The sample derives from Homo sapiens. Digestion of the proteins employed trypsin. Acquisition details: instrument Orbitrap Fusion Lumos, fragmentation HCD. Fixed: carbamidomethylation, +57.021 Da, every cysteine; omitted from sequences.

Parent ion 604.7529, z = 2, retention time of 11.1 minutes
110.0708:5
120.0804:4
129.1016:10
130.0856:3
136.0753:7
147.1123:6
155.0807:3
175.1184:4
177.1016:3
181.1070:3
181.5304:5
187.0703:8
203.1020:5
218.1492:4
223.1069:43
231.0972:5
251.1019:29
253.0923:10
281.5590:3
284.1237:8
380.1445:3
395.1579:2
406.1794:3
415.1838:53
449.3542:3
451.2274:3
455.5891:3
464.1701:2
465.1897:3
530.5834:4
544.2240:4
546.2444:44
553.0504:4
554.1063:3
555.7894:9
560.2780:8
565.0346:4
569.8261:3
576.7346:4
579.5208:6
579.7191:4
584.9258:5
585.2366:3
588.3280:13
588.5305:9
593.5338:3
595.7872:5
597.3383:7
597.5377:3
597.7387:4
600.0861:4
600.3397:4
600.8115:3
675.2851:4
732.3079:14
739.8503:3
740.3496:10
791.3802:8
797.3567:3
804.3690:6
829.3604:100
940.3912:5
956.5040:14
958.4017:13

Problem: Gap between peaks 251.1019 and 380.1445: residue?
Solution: The interval measures 129.0426 and matches glutamate (E), residue mass 129.0426.

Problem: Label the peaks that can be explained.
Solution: 175.1184 y1 +R, 546.2444 y4 +PNC, 675.2851 y5 +E, 732.3079 y6 +G, 829.3604 y7 +P, 415.1838 y7 2+, 958.4017 y8 +E, 251.1019 b2 +SY, 380.1445 b3 +E, 406.1794 y7-H2O 2+, 940.3912 y8-H2O, 223.1069 a2, 155.0807 int(PG), 187.0703 int(GE), 284.1237 int(EPG), 136.0753 Y immonium

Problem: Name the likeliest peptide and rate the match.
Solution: SYEPGEPNCR
Reliability: 99%
Not ruled out: none

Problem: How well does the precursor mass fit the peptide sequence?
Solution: Calc. m/z 604.7537, error -1.3 ppm.

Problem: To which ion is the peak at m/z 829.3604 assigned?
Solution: The peak at m/z 829.3604 is y7: the last 7 residues (PGEPNCR), charge 1+.